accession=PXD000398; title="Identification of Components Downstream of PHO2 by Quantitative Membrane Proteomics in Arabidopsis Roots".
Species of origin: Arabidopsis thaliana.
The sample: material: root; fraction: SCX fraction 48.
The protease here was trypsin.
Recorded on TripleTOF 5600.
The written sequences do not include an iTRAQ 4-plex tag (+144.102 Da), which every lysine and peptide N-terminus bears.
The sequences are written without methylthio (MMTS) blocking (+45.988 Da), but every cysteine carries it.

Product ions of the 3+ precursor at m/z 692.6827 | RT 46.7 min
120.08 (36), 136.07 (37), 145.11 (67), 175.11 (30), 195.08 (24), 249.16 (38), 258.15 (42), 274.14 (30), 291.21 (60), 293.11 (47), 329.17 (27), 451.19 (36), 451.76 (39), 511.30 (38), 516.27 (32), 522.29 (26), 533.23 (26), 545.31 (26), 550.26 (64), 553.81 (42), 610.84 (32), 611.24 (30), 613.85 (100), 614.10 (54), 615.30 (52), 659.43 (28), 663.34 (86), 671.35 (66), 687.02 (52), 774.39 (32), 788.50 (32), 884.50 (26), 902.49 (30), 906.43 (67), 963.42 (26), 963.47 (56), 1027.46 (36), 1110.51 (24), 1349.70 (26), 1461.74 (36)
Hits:
- EKLENFGNELYEM[+15.9949]R - 99%
Molecular formula: C85[13C]6H142N22[15N]2O29S
Calculated monoisotopic mass: 2075.0237 Da
Intensity explained: 29%
Precursor neutral mass: 2075.026 Da
Order taken from the database: E1-L3, E4-N5, L10-Y11, E12-R14
Interpreted peaks: 136.07: Y immonium, 451.19: y_3, 451.76: b_5²⁺, 550.26: y_4-CH4SO, 553.81: b_7²⁺, 610.84: b_8²⁺, 659.43: b_3, 687.02: p-NH3³⁺, 884.50: b_5-H2O, 906.43: y_7-CH4SO, 1027.46: y_8, 1349.70: b_9